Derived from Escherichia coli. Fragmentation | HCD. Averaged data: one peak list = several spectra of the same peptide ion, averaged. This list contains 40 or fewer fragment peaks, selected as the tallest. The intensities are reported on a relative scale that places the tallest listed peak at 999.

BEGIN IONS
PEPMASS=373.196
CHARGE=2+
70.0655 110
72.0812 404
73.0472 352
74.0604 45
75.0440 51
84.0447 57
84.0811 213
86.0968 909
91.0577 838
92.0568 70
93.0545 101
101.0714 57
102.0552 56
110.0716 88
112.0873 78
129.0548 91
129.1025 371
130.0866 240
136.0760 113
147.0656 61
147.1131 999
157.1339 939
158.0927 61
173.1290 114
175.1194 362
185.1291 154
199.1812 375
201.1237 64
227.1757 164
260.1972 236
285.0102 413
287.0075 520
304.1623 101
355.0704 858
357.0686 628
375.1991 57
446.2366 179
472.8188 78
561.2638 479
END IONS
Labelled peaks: 175.1194 -> y1, 304.1623 -> y2, 375.1991 -> y3, 446.2366 -> y4, 561.2638 -> y5, 185.1291 -> b2, 158.0927 -> y1-NH3, 157.1339 -> a2, 84.0447 -> Imm-E-H2O, 86.0968 -> Imm-L/I, 102.0552 -> Imm-E, 112.0873 -> Imm-R-NH3
Rank 1: AIDAAER
Assignment confidence: very high, 99%
Protein: Lactaldehyde dehydrogenase (aldA, P25553)
Residues: 49-55
Organism: Escherichia coli
Stretches of unproven order: A1-I2